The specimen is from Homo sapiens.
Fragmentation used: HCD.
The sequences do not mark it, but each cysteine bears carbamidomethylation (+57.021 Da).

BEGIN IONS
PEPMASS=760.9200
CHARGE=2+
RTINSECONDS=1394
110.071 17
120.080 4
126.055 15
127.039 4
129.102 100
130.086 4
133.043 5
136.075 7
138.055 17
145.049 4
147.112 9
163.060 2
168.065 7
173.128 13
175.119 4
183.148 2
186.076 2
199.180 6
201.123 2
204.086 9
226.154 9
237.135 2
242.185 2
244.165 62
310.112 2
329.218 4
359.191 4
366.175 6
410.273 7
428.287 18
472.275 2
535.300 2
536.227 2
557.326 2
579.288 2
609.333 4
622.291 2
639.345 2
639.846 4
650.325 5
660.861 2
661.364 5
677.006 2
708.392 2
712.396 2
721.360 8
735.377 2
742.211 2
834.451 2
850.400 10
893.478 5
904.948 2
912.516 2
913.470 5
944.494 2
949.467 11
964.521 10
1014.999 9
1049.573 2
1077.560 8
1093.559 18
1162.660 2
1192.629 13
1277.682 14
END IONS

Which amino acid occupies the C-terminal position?
That is lysine (K).

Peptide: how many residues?
Peptide length = 14 residues.

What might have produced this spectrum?
SLKVEAANVHIDPK
How sure: 90%

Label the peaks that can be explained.
imm H: 110.071
y1-H2O+: 129.102
y1-NH3+: 130.086
y1+: 147.112
a2+: 173.128
b2+: 201.123
y2-H2O+: 226.154
internal-VH: 237.135
internal-LK: 242.185
y2+: 244.165
b3+: 329.218
y3+: 359.191
internal-HID: 366.175
b4-H2O+: 410.273
b4+: 428.287
y4+: 472.275
b5+: 557.326
y5+: 609.333
b12++: 639.345
y12++: 660.861
y6+: 708.392
y8+: 893.478
b9+: 912.516
y9+: 964.521
b10+: 1049.573
y10+: 1093.559
b11+: 1162.660
y11+: 1192.629
b12+: 1277.682

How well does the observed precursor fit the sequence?
The expected m/z is 760.9252, making the error -6.8 ppm.

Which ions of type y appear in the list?
y1, y2, y3, y4, y5, y6, y8, y9, y10, y11 and y12.